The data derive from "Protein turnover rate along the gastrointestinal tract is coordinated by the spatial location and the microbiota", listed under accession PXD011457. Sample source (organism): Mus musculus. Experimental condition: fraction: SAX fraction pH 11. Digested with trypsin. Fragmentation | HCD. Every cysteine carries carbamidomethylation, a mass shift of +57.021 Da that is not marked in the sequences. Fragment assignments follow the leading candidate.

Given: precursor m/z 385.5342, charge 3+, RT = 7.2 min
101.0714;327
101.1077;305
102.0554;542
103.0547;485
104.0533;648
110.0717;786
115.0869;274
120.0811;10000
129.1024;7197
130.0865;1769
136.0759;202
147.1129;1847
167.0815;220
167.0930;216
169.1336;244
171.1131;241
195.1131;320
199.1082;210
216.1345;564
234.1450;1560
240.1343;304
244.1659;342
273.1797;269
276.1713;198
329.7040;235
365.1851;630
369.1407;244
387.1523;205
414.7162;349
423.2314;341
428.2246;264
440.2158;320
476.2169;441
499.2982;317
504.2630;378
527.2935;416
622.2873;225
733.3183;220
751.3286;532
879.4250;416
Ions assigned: y1 +K = 147.1129 | y2 +S = 234.1450 | y3 +M = 365.1851 | y5 +EQ = 622.2873 | y6 +E = 751.3286 | y7 +K = 879.4250 | y7++ = 440.2158 | y8++ +K = 504.2630 | b2 +FK = 276.1713 | y1-H2O = 129.1024 | y1-NH3 = 130.0865 | y2-H2O = 216.1345 | y4-NH3 = 476.2169 | y6-H2O = 733.3183 | internal-EEQ-H2O = 369.1407 | internal-EEQ = 387.1523 | Q immonium = 101.0714 | K immonium = 101.1077 | E immonium = 102.0554 | M immonium = 104.0533 | F immonium = 120.0811
Proposed peptide: FKKEEQMSK [99%]
Formula: C50H83N13O16S
Monoisotopic mass: 1153.5801 Da
Error: +0.5 ppm
Intensity explained: 83%
Cleavages seen: 7 of 8
Observed mass: 1153.581 Da
Order taken from the database: E5-Q6